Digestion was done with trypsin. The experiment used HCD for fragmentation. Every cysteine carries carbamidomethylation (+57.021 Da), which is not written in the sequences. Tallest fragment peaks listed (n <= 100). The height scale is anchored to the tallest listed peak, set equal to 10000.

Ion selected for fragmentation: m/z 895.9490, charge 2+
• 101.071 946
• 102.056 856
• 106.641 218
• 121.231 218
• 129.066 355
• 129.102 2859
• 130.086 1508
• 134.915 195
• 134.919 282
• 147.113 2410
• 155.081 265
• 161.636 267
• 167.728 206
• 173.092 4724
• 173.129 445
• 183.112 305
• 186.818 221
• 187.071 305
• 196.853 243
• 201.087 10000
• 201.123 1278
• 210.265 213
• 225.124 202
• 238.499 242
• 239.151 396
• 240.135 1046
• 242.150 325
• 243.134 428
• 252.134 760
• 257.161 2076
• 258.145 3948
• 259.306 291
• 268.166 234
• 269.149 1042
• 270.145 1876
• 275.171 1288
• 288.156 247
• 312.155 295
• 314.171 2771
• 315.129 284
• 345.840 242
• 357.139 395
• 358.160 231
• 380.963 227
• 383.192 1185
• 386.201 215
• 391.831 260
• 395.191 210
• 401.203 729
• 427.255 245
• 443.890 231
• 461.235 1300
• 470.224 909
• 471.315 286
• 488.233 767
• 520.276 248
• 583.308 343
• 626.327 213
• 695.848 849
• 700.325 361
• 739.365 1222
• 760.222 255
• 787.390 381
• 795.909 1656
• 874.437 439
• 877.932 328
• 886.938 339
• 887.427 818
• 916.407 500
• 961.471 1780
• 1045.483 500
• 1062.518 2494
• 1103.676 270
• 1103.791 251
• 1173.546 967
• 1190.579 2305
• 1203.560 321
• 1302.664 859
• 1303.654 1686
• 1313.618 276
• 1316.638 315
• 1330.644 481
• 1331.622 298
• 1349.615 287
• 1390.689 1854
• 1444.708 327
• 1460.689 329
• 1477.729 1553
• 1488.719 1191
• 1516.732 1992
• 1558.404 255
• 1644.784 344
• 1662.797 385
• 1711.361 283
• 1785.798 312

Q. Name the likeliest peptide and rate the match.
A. AELSSLQTSRQEGEQK
Estimated probability: 0.99

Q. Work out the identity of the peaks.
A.
| m/z | ion |
|---|---|
| 101.071 | immonium Q |
| 102.056 | immonium E |
| 129.102 | y1-H2O |
| 130.086 | y1-NH3 |
| 147.113 | y1 |
| 173.092 | a2 |
| 173.129 | int(LS-CO) |
| 183.112 | int(LS-H2O) |
| 187.071 | int(EG) |
| 201.087 | b2 |
| 201.123 | int(LS) |
| 225.124 | int(EL-H2O) |
| 242.150 | int(LQ) |
| 243.134 | int(EL) |
| 257.161 | y2-H2O |
| 258.145 | y2-NH3 |
| 270.145 | int(LSS-H2O) |
| 275.171 | y2 |
| 288.156 | int(LSS) |
| 314.171 | b3 |
| 315.129 | int(QEG) |
| 383.192 | b4-H2O |
| 386.201 | y3-H2O |
| 401.203 | b4 |
| 461.235 | y4 |
| 470.224 | b5-H2O |
| 488.233 | b5 |
| 583.308 | b6-H2O |
| 695.848 | y12(2+) |
| 700.325 | y6-H2O |
| 739.365 | y13(2+) |
| 787.390 | y14-NH3(2+) |
| 795.909 | y14(2+) |
| 874.437 | y7 |
| 886.938 | precursor-H2O(2+) |
| 887.427 | precursor-NH3(2+) |
| 961.471 | y8 |
| 1045.483 | y9-NH3 |
| 1062.518 | y9 |
| 1173.546 | y10-NH3 |
| 1190.579 | y10 |
| 1303.654 | y11 |
| 1390.689 | y12 |
| 1460.689 | y13-NH3 |
| 1477.729 | y13 |
| 1488.719 | a14 |
| 1516.732 | b14 |
| 1644.784 | b15 |

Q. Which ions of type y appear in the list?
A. y1, y2, y4, y7, y8, y9, y10, y11, y12, y13 and y14.

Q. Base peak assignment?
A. m/z 201.087 represents b2, namely the first 2 residues (AE), charge 1+.

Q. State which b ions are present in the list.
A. b2, b3, b4, b5, b14 and b15.